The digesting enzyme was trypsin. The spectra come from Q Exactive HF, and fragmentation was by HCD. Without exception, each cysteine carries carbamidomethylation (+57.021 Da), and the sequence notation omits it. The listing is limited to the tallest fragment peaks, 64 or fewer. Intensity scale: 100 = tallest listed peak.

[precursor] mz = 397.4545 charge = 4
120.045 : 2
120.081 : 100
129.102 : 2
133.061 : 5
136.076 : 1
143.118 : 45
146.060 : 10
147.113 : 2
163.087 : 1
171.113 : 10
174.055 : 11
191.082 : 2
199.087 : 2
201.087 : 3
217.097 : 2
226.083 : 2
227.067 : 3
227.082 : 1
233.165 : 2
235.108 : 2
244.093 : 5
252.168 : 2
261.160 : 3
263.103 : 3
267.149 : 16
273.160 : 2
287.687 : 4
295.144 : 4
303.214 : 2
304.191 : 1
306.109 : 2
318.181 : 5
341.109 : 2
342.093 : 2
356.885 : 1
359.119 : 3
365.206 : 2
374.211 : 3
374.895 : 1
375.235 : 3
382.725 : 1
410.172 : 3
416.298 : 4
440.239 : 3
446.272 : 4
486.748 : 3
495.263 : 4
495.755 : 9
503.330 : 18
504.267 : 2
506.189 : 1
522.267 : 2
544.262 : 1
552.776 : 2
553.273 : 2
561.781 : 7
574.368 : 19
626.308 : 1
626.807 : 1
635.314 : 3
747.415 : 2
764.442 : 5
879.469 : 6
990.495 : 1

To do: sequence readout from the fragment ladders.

Taking the precursor at m/z 397.4545 with its charge of 4+, we get a neutral mass of 1585.789 Da.

From a start of water plus a proton (19.018), the y ions read from the C-terminal end:
y1 147.113: +128.095 = K
y2 303.214: +156.101 = R
y3 416.298: +113.084 = L/I
y4 503.330: +87.032 = S
y5 574.368: +71.038 = A
y6 764.442: +190.074 = W(+3.99)
y7 879.469: +115.027 = D
Difference between MH+ and the last y ion: 707.33 = a gap, not read here

For the b series, read from the N-terminus and start from a proton (1.007):
b2 171.113: +170.106 = a gap, perhaps A + V, or G + L/I
b3 318.181: +147.068 = F

Across the two ladders, b 318.181 to the complement of y 879.469: 390.15 = a gap, not read here

What the steps support is <170.106>F<390.15>DW[+3.9949]ASLRK; they leave the rest open. Mass does not tell L from I, so L stands for either.

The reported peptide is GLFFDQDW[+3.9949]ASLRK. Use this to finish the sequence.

Gap 170.106 -> GL (170.106)
Gap 390.15 -> FDQ (390.154)
Peptide mass: 1585.789 Da (calculated).

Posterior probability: 90%
Identified fragments:
| m/z | ion |
|---|---|
| 120.081 | imm F |
| 129.102 | y1-H2O |
| 143.118 | a2 |
| 147.113 | y1 |
| 171.113 | b2 |
| 233.165 | internal LF-CO |
| 235.108 | internal FD-CO |
| 244.093 | internal DQ |
| 252.168 | y4²⁺ |
| 261.160 | internal LF |
| 263.103 | internal FD |
| 267.149 | internal FF-CO |
| 287.687 | y5²⁺ |
| 295.144 | internal FF |
| 303.214 | y2 |
| 306.109 | internal DW[+3.9949] |
| 318.181 | b3 |
| 359.119 | internal DQD |
| 374.211 | y6-NH3²⁺ |
| 382.725 | y6²⁺ |
| 410.172 | internal FFD |
| 416.298 | y3 |
| 440.239 | y7²⁺ |
| 495.263 | y8-H2O²⁺ |
| 495.755 | y8-NH3²⁺ |
| 503.330 | y4 |
| 504.267 | y8²⁺ |
| 506.189 | internal FDQD |
| 552.776 | y9-H2O²⁺ |
| 553.273 | y9-NH3²⁺ |
| 561.781 | y9²⁺ |
| 574.368 | y5 |
| 626.308 | y10-H2O²⁺ |
| 626.807 | y10-NH3²⁺ |
| 635.314 | y10²⁺ |
| 747.415 | y6-NH3 |
| 764.442 | y6 |
| 879.469 | y7 |
| 990.495 | y8-NH3 |